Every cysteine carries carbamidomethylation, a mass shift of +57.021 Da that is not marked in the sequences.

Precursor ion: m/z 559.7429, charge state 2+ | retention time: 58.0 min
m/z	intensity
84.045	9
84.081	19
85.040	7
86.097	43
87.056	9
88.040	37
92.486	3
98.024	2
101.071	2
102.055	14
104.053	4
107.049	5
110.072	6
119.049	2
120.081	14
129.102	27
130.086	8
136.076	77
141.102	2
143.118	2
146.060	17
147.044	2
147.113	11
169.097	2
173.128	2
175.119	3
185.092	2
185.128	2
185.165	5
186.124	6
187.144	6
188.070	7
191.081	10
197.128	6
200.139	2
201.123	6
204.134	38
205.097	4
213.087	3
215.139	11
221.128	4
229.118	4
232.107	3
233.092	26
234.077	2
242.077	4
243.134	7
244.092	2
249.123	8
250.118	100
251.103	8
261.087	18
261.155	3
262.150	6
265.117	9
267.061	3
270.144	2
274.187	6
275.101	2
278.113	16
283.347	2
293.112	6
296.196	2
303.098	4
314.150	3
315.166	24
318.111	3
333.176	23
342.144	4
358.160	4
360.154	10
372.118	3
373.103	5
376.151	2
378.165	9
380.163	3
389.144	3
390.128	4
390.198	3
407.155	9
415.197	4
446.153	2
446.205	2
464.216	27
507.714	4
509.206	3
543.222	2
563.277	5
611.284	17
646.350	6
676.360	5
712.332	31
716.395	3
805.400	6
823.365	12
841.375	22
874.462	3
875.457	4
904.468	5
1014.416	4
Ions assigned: 147.113 -> y1, 204.134 -> y2, 333.176 -> y3, 464.216 -> y4, 611.284 -> y5, 712.332 -> y6, 841.375 -> y7, 278.113 -> b2, 407.155 -> b3, 129.102 -> y1-H2O, 130.086 -> y1-NH3, 186.124 -> y2-H2O, 315.166 -> y3-H2O, 446.205 -> y4-H2O, 823.365 -> y7-H2O, 261.087 -> b2-NH3, 389.144 -> b3-H2O, 390.128 -> b3-NH3, 87.056 -> a1, 250.118 -> a2, 221.128 -> TF-CO internal, 249.123 -> TF internal, 265.117 -> YE-CO internal, 275.101 -> YE-H2O internal, 293.112 -> YE internal, 318.111 -> MEG internal, 360.154 -> ETF-H2O internal, 378.165 -> ETF internal, 380.163 -> TFM internal, 509.206 -> ETFM internal, 84.045 -> E-H2O immonium, 84.081 -> K-NH3 immonium, 102.055 -> E immonium, 104.053 -> M immonium, 120.081 -> F immonium, 136.076 -> Y immonium
Assignment: NYETFMEGK [0.99]
Elemental formula: C49H71N11O17S | Matched intensity: 63% | Cleavages seen: 7 of 8 | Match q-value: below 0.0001 | From protein: Protein disulfide-isomerase A4 (PDIA4, E6ZII6) | Protein positions: 69-77 | Taxon: Dicentrarchus labrax | Measured neutral mass: 1117.471 Da | Residues the ladder does not order: N1-Y2

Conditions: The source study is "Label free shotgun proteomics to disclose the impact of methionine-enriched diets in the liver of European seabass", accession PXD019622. The sample was prepared from Dicentrarchus labrax. Sample details: material: liver; time: 85 days of feeding. The digesting enzyme was trypsin. Acquisition instrument: Q Exactive.